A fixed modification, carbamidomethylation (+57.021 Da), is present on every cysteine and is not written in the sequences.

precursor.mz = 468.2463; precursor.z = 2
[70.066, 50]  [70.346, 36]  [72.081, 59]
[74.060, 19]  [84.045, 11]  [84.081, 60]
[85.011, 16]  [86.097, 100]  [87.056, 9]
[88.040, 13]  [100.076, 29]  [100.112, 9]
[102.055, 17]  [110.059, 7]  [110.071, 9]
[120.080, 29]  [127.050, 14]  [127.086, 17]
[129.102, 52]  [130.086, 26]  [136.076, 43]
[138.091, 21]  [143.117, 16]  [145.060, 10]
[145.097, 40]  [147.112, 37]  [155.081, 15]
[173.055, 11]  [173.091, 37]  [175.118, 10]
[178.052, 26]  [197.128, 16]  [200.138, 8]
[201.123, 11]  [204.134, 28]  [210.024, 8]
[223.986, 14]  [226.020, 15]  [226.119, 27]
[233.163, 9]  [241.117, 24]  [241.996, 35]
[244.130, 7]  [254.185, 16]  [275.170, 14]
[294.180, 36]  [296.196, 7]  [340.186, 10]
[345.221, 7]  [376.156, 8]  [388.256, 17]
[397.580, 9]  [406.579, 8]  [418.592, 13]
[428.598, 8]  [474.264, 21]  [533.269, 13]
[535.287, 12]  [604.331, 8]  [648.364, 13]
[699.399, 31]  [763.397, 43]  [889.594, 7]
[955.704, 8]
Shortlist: {"ATDLM[+15.9949]LAGK": "very strong"}
PTMs: oxidation on M5; Elemental formula: C39H70N10O14S; Calculated monoisotopic mass: 934.4794 Da; Error: -1.4 ppm; Protein match: Adenosylhomocysteinase (ahcY, A5FJK3); Order not fixed by the main ion series: A1-T2, D3-L4
Assigned peaks: 74.06 [imm(T)] | 84.08 [imm(K-NH3)] | 86.10 [imm(L/I)] | 88.04 [imm(D)] | 129.10 [y1-H2O] | 130.09 [y1-NH3] | 145.10 [a2] | 147.11 [y1] | 155.08 [b2-H2O] | 173.09 [b2] | 204.13 [y2] | 275.17 [y3] | 388.26 [y4] | 535.29 [y5] | 699.40 [y7-CH4SO] | 763.40 [y7]

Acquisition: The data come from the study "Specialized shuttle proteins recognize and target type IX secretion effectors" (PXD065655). Sample: Flavobacterium johnsoniae. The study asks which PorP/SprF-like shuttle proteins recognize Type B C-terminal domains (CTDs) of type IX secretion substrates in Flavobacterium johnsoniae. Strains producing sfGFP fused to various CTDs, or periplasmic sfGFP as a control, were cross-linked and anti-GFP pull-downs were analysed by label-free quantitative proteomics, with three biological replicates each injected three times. Protein cleavage by trypsin. Which instrument? Q Exactive Plus. Where isotope peaks gave a fragment's charge, it was converted to its singly charged m/z.